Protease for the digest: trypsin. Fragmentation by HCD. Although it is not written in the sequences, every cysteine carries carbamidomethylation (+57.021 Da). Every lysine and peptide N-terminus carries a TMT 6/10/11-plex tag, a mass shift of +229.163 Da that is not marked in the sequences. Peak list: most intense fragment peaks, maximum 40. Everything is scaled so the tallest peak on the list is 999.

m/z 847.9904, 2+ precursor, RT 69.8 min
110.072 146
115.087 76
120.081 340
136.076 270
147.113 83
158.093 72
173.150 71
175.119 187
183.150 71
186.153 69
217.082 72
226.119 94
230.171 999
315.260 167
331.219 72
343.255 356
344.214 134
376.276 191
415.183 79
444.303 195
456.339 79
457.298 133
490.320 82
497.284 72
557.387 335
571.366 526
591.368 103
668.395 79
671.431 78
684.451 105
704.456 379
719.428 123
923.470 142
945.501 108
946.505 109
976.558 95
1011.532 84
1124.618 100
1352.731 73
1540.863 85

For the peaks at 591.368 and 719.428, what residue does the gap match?
The observed gap, 128.060, agrees with the residue mass of glutamine (Q), 128.059.

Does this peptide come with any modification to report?
No modification to report.

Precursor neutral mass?
1693.966 Da, obtained as 2 × (m/z − 1.00728).

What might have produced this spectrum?
LIDIYEQTNK
Estimated confidence: confident

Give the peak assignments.
y_1+ (376.276) | y_2+ (490.320) | y_3+ (591.368) | y_4+ (719.428) | y_6+ (1011.532) | y_7+ (1124.618) | y_9+ (1352.731) | b_1+ (343.255) | b_2+ (456.339) | b_3+ (571.366) | b_4+ (684.451) | b_6+ (976.558) | a_1+ (315.260) | immonium Y (136.076) | whole tag (230.171)

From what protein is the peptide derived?
Polycomb group protein Pc (Pc, P26017), residues 68 to 77.

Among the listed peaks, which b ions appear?
b1, b2, b3, b4 and b6.

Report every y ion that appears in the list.
y1, y2, y3, y4, y6, y7 and y9.